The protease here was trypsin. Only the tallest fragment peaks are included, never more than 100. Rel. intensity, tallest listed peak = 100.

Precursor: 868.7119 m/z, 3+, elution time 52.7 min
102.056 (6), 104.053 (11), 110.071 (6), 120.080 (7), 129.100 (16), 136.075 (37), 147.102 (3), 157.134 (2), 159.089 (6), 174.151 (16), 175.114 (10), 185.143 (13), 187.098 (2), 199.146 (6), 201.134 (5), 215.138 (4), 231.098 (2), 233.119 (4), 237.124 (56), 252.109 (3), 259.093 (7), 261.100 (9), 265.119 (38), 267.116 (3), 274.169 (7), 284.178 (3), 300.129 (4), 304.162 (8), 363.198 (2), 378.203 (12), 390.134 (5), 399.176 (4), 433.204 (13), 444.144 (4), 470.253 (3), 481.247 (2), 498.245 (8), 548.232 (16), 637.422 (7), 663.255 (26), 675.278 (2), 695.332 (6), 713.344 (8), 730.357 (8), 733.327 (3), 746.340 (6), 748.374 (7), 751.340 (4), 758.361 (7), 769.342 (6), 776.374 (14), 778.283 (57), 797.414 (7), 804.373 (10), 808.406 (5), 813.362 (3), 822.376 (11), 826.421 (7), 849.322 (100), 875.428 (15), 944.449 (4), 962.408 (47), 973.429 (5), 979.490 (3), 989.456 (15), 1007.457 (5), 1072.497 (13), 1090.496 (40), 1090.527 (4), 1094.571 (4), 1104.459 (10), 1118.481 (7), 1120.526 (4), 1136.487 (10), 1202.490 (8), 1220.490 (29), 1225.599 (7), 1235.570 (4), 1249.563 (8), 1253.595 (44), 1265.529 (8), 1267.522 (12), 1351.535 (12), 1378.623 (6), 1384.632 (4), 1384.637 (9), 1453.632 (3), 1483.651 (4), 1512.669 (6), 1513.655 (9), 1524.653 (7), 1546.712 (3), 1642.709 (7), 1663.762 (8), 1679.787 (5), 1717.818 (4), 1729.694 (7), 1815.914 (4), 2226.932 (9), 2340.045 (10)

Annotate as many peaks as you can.
849.322 [y7]; 778.283 [y6]; 237.124 [a2]; 962.408 [y8]; 1253.595 [b11]; 265.119 [b2]; 136.075 [Y immonium]; 1220.490 [y10]; 663.255 [y5]; 548.232 [y4]; 776.374 [b7]; 433.204 [y3]; 1351.535 [y11]; 378.203 [b3]; 104.053 [M immonium]; 1384.637 [b12]; 2226.932 [y19]; 1202.490 [y10-18]; 304.162 [y2]; 259.093 [internal EE]; 748.374 [a7]; 120.080 [F immonium]; 1729.694 [y14]; 1642.709 [b14]; 1225.599 [a11]; 758.361 [b7-18]; 102.056 [E immonium]; 110.071 [H immonium]; 390.134 [internal MEE]; 1235.570 [b11-18]; 1090.527 [b10]; 399.176 [internal FGGH]; 813.362 [b14-17^2]; 252.109 [internal GGH]; 231.098 [internal EE-28]; 481.247 [internal YIFG]

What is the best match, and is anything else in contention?
TYIFGGHVSQYMEELADDDEER
How sure: 99%
Also possible: none